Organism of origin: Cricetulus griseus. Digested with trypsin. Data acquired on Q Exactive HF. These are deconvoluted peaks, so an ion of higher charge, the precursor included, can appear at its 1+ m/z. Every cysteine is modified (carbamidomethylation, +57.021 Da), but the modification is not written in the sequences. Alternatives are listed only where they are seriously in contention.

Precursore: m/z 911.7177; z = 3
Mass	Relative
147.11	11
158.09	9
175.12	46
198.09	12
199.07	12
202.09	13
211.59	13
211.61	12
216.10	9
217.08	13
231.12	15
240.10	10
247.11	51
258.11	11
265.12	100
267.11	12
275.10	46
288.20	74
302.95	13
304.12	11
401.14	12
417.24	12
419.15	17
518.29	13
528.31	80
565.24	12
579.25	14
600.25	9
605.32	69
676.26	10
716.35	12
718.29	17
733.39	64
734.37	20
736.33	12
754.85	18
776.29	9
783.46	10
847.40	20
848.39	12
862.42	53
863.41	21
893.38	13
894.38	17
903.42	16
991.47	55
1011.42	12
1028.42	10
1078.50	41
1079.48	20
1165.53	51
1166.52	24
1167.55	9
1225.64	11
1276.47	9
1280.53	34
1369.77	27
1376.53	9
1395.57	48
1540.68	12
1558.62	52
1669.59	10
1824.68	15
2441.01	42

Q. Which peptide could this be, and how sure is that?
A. EYGSQESKHEYDDSSEEQSTEIR [firm, 99%]

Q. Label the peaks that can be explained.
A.
175.12: y1
288.20: y2
417.24: y3
518.29: y4
605.32: y5
733.39: y6
862.42: y7
991.47: y8
1078.50: y9
1165.53: y10
1395.57: y12
2441.01: y21
158.09: y1-17
716.35: y6-17
275.10: b2-18
419.15: b4-18
676.26: b6-18
579.25: b10-18(2+)
718.29: b12-18(2+)
776.29: b13-17(2+)
265.12: a2
198.09: int(SQ-18)
199.07: int(ES-18)
216.10: int(SQ)
217.08: int(ES)
240.10: int(QE-18)
258.11: int(QE)
267.11: int(HE)

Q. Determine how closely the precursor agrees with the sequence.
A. Error -0.3 ppm vs. calculated m/z 911.7180.

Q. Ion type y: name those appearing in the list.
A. y1, y2, y3, y4, y5, y6, y7, y8, y9, y10, y12 and y21.